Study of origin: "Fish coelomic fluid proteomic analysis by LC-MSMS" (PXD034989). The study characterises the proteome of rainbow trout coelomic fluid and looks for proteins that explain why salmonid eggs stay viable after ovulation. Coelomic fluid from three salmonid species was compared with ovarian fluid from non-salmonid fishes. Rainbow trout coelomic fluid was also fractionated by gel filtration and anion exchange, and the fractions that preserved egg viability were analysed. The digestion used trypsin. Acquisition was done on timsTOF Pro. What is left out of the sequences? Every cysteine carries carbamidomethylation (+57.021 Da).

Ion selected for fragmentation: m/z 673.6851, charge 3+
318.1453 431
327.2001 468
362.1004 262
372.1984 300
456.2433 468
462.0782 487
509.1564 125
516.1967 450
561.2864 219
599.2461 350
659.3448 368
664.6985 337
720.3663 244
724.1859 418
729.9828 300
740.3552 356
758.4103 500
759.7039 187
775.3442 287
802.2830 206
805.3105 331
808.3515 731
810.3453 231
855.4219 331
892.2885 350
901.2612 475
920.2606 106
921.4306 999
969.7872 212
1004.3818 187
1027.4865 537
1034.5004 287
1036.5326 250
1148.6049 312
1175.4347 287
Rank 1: GPYVELVNILLSCGEEVK
ID confidence: fairly high, 90%
Modified residues: only the fixed ones | Elemental formula: C90H147N21O29S | Mass error: -2.9 ppm | Matched intensity: 35% | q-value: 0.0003 | Measured neutral mass: 2018.033 Da
Ion assignments:
* 561.2864 = y5
* 808.3515 = y7
* 921.4306 = y8
* 1034.5004 = y9
* 318.1453 = b3
* 659.3448 = b6
* 758.4103 = b7
* 855.4219 = b8-NH3
* 456.2433 = internal-ELVN